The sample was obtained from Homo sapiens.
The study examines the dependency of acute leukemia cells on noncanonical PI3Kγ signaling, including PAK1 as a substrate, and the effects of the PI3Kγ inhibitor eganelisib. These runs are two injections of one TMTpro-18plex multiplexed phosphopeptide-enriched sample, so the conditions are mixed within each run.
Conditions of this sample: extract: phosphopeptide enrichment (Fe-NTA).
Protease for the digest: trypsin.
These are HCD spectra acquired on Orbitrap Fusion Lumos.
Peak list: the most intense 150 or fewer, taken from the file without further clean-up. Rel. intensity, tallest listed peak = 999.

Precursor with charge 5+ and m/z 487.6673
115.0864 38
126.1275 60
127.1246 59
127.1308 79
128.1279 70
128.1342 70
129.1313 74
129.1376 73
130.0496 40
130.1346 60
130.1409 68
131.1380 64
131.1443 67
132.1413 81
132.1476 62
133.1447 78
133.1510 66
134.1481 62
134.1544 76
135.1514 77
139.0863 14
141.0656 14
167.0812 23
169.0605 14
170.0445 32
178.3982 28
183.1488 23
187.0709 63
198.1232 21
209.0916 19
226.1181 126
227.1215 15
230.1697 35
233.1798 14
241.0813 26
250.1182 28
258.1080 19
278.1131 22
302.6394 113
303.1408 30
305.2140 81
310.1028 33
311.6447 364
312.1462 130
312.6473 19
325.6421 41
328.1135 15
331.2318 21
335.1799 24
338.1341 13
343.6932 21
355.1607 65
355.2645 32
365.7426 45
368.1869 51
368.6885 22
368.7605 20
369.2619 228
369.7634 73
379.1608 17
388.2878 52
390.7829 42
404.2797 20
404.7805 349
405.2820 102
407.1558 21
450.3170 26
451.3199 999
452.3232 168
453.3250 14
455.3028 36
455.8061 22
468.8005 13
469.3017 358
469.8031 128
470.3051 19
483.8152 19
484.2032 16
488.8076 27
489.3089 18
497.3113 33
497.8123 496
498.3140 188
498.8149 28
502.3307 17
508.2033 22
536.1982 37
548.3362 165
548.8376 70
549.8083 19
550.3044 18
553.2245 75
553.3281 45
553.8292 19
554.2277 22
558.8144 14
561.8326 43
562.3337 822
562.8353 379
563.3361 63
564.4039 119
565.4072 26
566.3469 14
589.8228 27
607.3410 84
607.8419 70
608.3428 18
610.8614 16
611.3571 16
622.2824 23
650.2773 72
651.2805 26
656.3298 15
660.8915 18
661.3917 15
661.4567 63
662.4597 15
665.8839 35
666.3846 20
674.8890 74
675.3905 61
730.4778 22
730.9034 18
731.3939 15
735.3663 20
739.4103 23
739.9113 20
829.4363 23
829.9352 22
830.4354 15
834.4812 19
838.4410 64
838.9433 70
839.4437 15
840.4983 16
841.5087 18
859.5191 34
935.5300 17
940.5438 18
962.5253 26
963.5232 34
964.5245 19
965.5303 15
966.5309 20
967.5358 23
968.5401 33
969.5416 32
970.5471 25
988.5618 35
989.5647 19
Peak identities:
126.1275 reporter ion
127.1246 reporter ion
127.1308 reporter ion
128.1279 reporter ion
128.1342 reporter ion
129.1313 reporter ion
129.1376 reporter ion
130.1346 reporter ion
130.1409 reporter ion
131.1380 reporter ion
131.1443 reporter ion
132.1413 reporter ion
132.1476 reporter ion
133.1447 reporter ion
133.1510 reporter ion
134.1481 reporter ion
134.1544 reporter ion
135.1514 reporter ion
169.0605 internal EG-H2O
187.0709 internal EG
198.1232 internal PQ-CO
226.1181 internal PQ
227.1215 internal PQ 13C
258.1080 internal QE
305.2140 whole tag
331.2318 y3^2+
355.1607 internal EPQ
365.7426 y4-H3PO4^2+
369.2619 b1^2+
369.7634 b1^2+ 13C
404.7805 b2^2+
405.2820 b2^2+ 13C
451.3199 y1
452.3232 y1 13C
453.3250 y1 13C2
469.3017 b3^2+
469.8031 b3^2+ 13C
470.3051 b3^2+ 13C2
484.2032 internal EPQE
497.8123 b4^2+
498.3140 b4^2+ 13C
498.8149 b4^2+ 13C2
553.3281 b5-H2O^2+
553.8292 b5-H2O^2+ 13C
558.8144 y7-H3PO4^2+
562.3337 b5^2+
562.8353 b5^2+ 13C
563.3361 b5^2+ 13C2
564.4039 y2
565.4072 y2 13C
607.3410 y8-H3PO4^2+
607.8419 y8-H3PO4^2+ 13C
608.3428 y8-H3PO4^2+ 13C2
610.8614 b6^2+
656.3298 y8^2+
661.4567 y3
662.4597 y3 13C
665.8839 b7-H2O^2+
666.3846 b7-H2O^2+ 13C
674.8890 b7^2+
675.3905 b7^2+ 13C
730.4778 y4-H3PO4
730.9034 b8-NH3^2+
739.4103 b8^2+
739.9113 b8^2+ 13C
838.4410 b10-H3PO4^2+
838.9433 b10-H3PO4^2+ 13C
839.4437 b10-H3PO4^2+ 13C2
859.5191 y5-H3PO4
988.5618 y6-H3PO4
989.5647 y6-H3PO4 13C
Peptide matches:
1. (tmtpro)-K(tmtpro)AEGEPQEES(ph)PLK(tmtpro) (confidence 99%)
Elemental formula: C85[13C]21H176N19[15N]6O36P; Calculated monoisotopic mass: 2433.2974 Da; Error: +1.1 ppm; Explained intensity: 72%; Bonds covered: 11 of 12; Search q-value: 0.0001; Organism: Homo sapiens; Observed mass: 2433.300 Da; Stretches of unproven order: E9-S10